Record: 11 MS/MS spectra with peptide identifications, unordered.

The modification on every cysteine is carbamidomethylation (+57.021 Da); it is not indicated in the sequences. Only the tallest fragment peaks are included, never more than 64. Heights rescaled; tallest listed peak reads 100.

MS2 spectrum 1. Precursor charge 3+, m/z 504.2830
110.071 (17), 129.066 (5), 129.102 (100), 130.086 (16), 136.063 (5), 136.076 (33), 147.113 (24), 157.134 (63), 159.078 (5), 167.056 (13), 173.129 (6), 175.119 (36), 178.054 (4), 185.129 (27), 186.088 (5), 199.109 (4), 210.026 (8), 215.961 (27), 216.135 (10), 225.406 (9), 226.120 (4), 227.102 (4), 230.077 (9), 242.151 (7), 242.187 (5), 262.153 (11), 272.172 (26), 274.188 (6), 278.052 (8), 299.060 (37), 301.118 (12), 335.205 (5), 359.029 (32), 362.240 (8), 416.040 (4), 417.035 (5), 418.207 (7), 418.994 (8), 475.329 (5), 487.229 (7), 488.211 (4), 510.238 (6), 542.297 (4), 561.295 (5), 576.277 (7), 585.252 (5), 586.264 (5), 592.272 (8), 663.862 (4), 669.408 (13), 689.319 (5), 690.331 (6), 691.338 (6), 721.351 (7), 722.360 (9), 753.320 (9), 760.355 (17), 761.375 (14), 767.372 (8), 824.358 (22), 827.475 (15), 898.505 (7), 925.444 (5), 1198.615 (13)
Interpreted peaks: {"y1 +K": 147.113, "y3 +SK": 362.240, "y4 +I": 475.329, "y6 +GH": 669.408, "y6++": 335.205, "y8 +SA": 827.475, "y9 +A": 898.505, "y12 +NDA": 1198.615, "y13++ +K": 663.862, "b2 +AL": 185.129, "b5 +KND": 542.297, "y1-H2O": 129.102, "y1-NH3": 130.086, "a2": 157.134, "H immonium": 110.071}
First choice: ALKNDAASAGHISKK
ID confidence: 0.99
Molecular formula: C64H111N21O21; Share of listed intensity explained: 39%; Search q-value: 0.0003

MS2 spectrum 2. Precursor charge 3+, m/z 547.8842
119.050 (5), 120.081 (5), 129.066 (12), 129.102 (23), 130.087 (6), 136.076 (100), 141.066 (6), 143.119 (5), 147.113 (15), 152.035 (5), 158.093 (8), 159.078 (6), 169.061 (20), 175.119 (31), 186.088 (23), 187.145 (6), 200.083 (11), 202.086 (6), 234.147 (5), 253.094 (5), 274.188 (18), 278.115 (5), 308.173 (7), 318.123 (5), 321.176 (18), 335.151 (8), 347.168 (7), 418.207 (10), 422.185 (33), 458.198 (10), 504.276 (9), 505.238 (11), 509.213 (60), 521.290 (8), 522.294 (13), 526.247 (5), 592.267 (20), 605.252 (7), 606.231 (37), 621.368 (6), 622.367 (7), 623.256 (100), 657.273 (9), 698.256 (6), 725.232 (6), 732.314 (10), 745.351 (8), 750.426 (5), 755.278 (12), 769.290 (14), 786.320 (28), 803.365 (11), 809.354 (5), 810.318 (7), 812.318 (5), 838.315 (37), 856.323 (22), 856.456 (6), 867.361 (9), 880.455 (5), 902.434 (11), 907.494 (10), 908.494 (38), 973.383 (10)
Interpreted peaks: {"y1 +R": 175.119, "y2 +C": 335.151, "y3 +S": 422.185, "y4 +S": 509.213, "y5 +N": 623.256, "y6 +Y": 786.320, "b3 +LGH": 308.173, "b6 +DCD": 698.256, "b7 +G": 755.278, "b8 +T": 856.323, "y1-NH3": 158.093, "y2-NH3": 318.123, "y5-H2O": 605.252, "y5-NH3": 606.231, "y6-NH3": 769.290, "b8-H2O": 838.315, "a2": 143.119, "int(GT-H2O)": 141.066, "int(GT)": 159.078, "int(HD)": 253.094, "int(YN)": 278.115, "Y immonium": 136.076}
First choice: LGHDCDGTYNSSCR
ID confidence: 0.99
Molecular formula: C63H96N22O26S2; Share of listed intensity explained: 55%; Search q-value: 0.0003

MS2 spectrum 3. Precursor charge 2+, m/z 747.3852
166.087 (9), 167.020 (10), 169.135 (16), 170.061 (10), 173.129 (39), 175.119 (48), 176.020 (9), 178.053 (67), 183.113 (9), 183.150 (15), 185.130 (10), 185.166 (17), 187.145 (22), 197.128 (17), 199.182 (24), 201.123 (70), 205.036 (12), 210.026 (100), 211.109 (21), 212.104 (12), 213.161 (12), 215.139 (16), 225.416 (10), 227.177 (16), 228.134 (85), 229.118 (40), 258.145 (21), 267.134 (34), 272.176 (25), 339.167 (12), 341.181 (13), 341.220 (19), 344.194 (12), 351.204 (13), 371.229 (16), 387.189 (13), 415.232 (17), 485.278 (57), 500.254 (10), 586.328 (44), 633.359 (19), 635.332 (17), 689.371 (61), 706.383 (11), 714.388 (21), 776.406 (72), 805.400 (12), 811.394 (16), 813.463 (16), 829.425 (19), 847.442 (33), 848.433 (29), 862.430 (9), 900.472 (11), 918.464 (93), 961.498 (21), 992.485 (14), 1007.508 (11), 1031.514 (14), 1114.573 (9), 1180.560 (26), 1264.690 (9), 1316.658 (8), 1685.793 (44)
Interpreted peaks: {"y1 +R": 175.119, "y6": 829.425, "y7 +Y": 992.485, "y9 +ST": 1180.560, "b2 +SL": 201.123, "b2-H2O": 183.113, "a2": 173.129}
First choice: SLISTYYTYLNR
ID confidence: 0.90
Molecular formula: C69H104N16O21; Share of listed intensity explained: 14%; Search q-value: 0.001

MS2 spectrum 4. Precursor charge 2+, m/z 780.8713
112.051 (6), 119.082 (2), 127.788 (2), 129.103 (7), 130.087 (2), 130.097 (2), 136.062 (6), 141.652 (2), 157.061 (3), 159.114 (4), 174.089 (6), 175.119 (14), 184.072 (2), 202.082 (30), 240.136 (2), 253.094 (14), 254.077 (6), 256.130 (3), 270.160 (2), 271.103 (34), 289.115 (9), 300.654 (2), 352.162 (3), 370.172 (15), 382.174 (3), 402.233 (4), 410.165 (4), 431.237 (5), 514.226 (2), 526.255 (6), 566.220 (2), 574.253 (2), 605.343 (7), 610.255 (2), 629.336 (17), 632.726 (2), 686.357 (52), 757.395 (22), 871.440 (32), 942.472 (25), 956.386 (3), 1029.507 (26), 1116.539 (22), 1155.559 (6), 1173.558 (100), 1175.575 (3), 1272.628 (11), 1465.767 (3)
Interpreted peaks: {"y1 +R": 175.119, "y3 +QQ": 431.237, "y5 +PT": 629.336, "y6 +G": 686.357, "y7 +A": 757.395, "y8 +N": 871.440, "y9 +A": 942.472, "y10 +S": 1029.507, "y11 +S": 1116.539, "y12 +G": 1173.558, "y13 +V": 1272.628, "b2 +NS": 202.082, "b3 +S": 289.115, "y12-H2O": 1155.559, "b2-H2O": 184.072, "b3-H2O": 271.103, "b4-H2O": 370.172, "b6-H2O": 514.226, "a2": 174.089, "int(GPT)": 256.130}
First choice: NSSVGSSANAGPTQQR
ID confidence: 0.99
Molecular formula: C60H101N23O26; Share of listed intensity explained: 81%; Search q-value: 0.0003

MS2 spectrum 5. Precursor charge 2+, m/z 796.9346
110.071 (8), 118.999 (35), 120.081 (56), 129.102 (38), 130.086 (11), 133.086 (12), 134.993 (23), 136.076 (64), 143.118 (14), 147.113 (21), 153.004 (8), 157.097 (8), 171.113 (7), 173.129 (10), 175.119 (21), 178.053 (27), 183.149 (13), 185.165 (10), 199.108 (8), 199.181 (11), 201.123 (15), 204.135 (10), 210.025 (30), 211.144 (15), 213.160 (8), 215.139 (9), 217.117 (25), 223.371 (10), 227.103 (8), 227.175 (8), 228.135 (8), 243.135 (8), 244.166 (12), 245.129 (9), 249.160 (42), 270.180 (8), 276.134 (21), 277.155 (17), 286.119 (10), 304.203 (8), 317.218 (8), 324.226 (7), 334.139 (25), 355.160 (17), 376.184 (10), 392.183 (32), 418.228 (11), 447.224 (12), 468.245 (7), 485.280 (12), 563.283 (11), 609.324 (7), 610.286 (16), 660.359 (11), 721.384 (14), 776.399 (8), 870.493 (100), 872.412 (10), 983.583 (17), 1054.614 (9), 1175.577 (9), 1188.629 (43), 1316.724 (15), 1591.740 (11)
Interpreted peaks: {"y1 +K": 147.113, "y2 +P": 244.166, "y4 +SS": 418.228, "y6 +LE": 660.359, "y8 +PI": 870.493, "y9 +I": 983.583, "y10 +A": 1054.614, "y12 +DF": 1316.724, "b2 +YL": 277.155, "b3 +D": 392.183, "b5 +FA": 610.286, "y1-H2O": 129.102, "y1-NH3": 130.086, "a2": 249.160, "int(IPI)": 324.226, "int(DFA)": 334.139, "int(LDF)": 376.184, "int(LDFA)": 447.224, "F immonium": 120.081, "Y immonium": 136.076}
First choice: YLDFAIPILESSPK
ID confidence: 0.99
Molecular formula: C76H117N15O22; Share of listed intensity explained: 47%; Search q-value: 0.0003

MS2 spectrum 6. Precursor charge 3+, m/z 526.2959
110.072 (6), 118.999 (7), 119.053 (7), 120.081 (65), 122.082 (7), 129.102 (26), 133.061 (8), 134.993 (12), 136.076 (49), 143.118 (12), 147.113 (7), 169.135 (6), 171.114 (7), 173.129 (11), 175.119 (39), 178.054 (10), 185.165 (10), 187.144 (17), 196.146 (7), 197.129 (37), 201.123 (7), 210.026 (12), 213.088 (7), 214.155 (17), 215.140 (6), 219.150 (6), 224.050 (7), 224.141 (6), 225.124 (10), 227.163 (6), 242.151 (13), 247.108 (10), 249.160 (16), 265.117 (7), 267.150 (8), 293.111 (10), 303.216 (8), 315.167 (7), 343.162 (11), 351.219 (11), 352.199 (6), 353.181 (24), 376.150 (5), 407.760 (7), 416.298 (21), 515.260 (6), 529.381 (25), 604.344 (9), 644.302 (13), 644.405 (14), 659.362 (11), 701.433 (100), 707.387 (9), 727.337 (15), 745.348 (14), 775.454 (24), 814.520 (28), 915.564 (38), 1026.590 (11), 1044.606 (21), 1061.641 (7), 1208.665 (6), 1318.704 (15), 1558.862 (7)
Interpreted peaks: {"y1 +R": 175.119, "y2 +K": 303.216, "y3 +L": 416.298, "y4 +I": 529.381, "y5 +D": 644.405, "y6 +G": 701.433, "y6++": 351.219, "y7 +L": 814.520, "y7++": 407.760, "y8 +T": 915.564, "y9 +E": 1044.606, "y10++ +Y": 604.344, "b2 +QL": 242.151, "y9-H2O": 1026.590, "y11-NH3": 1318.704, "y11-H2O++": 659.362, "b2-H2O": 224.141, "b2-NH3": 225.124, "b3-H2O": 352.199, "b3-NH3": 353.181, "b4-H2O": 515.260, "b5-H2O": 644.302, "b6-H2O": 745.348, "a2": 214.155, "int(LG-CO)": 143.118, "int(LG)": 171.114, "int(TL-CO)": 187.144, "int(TL-H2O)": 197.129, "int(TL)": 215.140, "int(YE-CO)": 265.117, "int(YE)": 293.111, "Y immonium": 136.076}
First choice: QLQYETLGDILKR
ID confidence: 0.99
Molecular formula: C70H117N19O22; Share of listed intensity explained: 63%; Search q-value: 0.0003

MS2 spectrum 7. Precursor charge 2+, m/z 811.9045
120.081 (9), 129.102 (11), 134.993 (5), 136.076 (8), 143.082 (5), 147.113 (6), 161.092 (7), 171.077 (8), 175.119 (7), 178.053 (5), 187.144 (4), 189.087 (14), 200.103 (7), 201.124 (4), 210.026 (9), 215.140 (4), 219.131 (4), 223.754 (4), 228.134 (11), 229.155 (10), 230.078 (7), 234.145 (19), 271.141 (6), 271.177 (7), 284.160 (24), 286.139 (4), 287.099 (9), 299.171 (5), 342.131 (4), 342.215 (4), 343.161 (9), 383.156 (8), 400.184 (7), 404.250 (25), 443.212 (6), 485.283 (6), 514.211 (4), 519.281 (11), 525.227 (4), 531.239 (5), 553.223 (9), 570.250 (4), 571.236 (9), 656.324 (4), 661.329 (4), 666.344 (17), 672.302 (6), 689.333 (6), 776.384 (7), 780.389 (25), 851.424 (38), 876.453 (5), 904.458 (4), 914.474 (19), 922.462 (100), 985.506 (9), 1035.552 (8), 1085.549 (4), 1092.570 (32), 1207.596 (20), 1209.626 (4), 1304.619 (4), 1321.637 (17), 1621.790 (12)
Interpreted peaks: {"y1 +K": 147.113, "y2 +S": 234.145, "y4 +GI": 404.250, "y5 +D": 519.281, "y6 +F": 666.344, "y7 +N": 780.389, "y8 +A": 851.424, "y9 +A": 922.462, "y10 +I": 1035.552, "y11 +G": 1092.570, "y12 +D": 1207.596, "y13 +N": 1321.637, "y13++": 661.329, "b2 +ST": 189.087, "b5 +LND": 531.239, "y1-H2O": 129.102, "y9-H2O": 904.458, "y13-NH3": 1304.619, "b2-H2O": 171.077, "b3-H2O": 284.160, "b5-NH3": 514.211, "b6-H2O": 570.250, "b6-NH3": 571.236, "a2": 161.092, "int(AA)": 143.082, "int(TL-CO)": 187.144, "int(IS)": 201.124, "int(TL)": 215.140, "int(LN)": 228.134, "int(ND)": 230.078, "int(DGI)": 286.139, "int(NDG)": 287.099, "int(LND)": 343.161, "int(LNDG)": 400.184, "F immonium": 120.081}
First choice: STLNDGIAANFDGISK
ID confidence: 0.99
Molecular formula: C69H111N19O26; Share of listed intensity explained: 72%; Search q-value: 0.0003

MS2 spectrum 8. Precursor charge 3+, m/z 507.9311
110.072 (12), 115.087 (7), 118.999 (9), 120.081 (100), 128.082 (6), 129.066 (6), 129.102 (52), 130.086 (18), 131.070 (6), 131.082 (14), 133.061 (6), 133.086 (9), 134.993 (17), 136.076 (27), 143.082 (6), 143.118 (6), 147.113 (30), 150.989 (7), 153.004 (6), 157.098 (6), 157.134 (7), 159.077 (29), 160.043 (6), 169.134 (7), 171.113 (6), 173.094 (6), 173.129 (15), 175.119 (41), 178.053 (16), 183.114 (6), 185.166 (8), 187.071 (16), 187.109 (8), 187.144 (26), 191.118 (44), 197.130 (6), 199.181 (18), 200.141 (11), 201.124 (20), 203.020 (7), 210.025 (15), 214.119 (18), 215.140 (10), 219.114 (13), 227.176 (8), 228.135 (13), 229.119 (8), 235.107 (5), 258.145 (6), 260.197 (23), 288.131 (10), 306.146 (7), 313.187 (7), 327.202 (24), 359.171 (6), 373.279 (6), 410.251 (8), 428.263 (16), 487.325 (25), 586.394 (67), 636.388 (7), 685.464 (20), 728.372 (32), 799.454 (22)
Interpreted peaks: {"y1 +K": 147.113, "y2 +I": 260.197, "y3 +I": 373.279, "y3++": 187.144, "y4 +N": 487.325, "y5 +V": 586.394, "y6 +V": 685.464, "b2 +AF": 219.114, "b3 +S": 306.146, "y1-H2O": 129.102, "y1-NH3": 130.086, "b3-H2O": 288.131, "b4-H2O": 359.171, "a2": 191.118, "int(VVN)": 313.187, "int(VNI)": 327.202, "F immonium": 120.081}
First choice: AFSAEDDTVVNIIK
ID confidence: 0.99
Molecular formula: C67H108N16O24; Share of listed intensity explained: 47%; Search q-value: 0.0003

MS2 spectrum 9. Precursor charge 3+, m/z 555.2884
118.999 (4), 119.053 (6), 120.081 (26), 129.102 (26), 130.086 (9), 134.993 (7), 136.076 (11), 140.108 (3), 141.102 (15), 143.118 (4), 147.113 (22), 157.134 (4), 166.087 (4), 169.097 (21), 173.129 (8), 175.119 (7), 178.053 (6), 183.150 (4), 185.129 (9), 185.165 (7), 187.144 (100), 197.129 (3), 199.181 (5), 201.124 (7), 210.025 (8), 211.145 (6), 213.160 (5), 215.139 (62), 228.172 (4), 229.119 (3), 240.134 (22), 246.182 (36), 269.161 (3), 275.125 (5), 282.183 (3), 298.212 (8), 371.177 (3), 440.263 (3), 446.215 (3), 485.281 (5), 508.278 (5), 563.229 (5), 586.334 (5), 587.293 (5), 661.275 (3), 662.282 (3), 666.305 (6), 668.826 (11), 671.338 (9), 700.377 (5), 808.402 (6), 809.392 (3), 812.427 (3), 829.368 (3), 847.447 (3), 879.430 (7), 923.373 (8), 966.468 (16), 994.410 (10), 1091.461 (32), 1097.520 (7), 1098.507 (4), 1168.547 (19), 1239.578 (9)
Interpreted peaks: {"y1 +K": 147.113, "y2 +V": 246.182, "y4 +FD": 508.278, "y5 +Y": 671.338, "y6 +H": 808.402, "y7 +A": 879.430, "y8 +S": 966.468, "y9 +M": 1097.520, "y10 +A": 1168.547, "y11 +A": 1239.578, "y12++ +P": 668.826, "y12+++": 446.215, "b2 +TL": 215.139, "y1-H2O": 129.102, "y1-NH3": 130.086, "y2-H2O": 228.172, "b2-H2O": 197.129, "a2": 187.144, "int(PA-CO)": 141.102, "int(PA)": 169.097, "int(LP-CO)": 183.150, "int(LP)": 211.145, "int(PAA)": 240.134, "int(LPA)": 282.183, "int(PAAM)": 371.177, "int(HYFD)": 563.229, "F immonium": 120.081, "Y immonium": 136.076}
First choice: TLLPAAMSAHYFDVK
ID confidence: 0.99
Molecular formula: C77H118N18O21S; Share of listed intensity explained: 69%; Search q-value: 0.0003

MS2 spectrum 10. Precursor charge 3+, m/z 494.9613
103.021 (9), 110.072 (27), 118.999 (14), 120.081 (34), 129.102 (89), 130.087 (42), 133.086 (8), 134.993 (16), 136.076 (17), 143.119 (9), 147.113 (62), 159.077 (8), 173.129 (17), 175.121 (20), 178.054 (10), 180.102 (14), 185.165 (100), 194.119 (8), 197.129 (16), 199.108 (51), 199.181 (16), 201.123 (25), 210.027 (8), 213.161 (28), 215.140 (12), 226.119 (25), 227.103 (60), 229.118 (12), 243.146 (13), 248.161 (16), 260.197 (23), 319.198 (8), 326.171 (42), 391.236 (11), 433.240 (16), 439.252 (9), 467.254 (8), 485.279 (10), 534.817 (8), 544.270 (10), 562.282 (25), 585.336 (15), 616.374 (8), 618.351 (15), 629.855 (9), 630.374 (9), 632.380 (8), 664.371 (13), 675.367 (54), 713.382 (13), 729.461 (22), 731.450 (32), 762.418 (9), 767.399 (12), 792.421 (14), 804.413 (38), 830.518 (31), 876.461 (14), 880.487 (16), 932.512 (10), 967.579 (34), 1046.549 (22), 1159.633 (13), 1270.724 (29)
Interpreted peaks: {"y1 +K": 147.113, "y2 +L": 260.197, "y3 +M": 391.236, "y5 +QL": 632.380, "y6 +V": 731.450, "y7 +V": 830.518, "y8 +H": 967.579, "y9++ +T": 534.817, "y10++ +T": 585.336, "y11 +T": 1270.724, "b2 +VL": 213.161, "y1-H2O": 129.102, "y1-NH3": 130.087, "a2": 185.165, "H immonium": 110.072}
First choice: VLTTTHVVQLMLK
ID confidence: 0.99
Molecular formula: C67H119N17O18S; Share of listed intensity explained: 39%; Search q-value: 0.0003

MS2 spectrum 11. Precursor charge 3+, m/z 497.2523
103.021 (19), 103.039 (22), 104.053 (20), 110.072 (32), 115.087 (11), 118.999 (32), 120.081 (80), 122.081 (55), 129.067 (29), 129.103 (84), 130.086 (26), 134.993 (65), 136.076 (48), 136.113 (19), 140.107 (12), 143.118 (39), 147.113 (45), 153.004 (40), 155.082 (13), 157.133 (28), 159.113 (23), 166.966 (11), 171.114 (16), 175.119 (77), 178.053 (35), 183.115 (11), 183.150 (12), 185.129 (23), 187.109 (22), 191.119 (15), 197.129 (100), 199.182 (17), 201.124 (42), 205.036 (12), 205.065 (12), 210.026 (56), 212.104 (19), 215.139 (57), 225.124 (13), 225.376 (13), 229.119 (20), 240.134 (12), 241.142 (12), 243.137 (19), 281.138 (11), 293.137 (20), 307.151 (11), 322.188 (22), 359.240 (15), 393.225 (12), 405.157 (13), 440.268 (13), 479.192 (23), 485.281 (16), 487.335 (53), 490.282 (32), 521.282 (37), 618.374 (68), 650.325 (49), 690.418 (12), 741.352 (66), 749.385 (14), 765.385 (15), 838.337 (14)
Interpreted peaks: {"y1 +R": 175.119, "y2 +F": 322.188, "y3 +A": 393.225, "y4 +Q": 521.282, "y5 +E": 650.325, "b7": 741.352, "F immonium": 120.081}
First choice: RGPSVEDVEQAFR
ID confidence: 0.99
Molecular formula: C63H100N20O22; Share of listed intensity explained: 18%; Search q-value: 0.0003

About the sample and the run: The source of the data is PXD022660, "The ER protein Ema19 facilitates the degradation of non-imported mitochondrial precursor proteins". Species listed for the study: Chlamydomonas reinhardtii and Saccharomyces cerevisiae. The protein sample was treated with trypsin for digestion. These spectra were measured on Q Exactive HF. Multiply charged fragments may be listed at their singly charged m/z, since the data were charge-deconvoluted.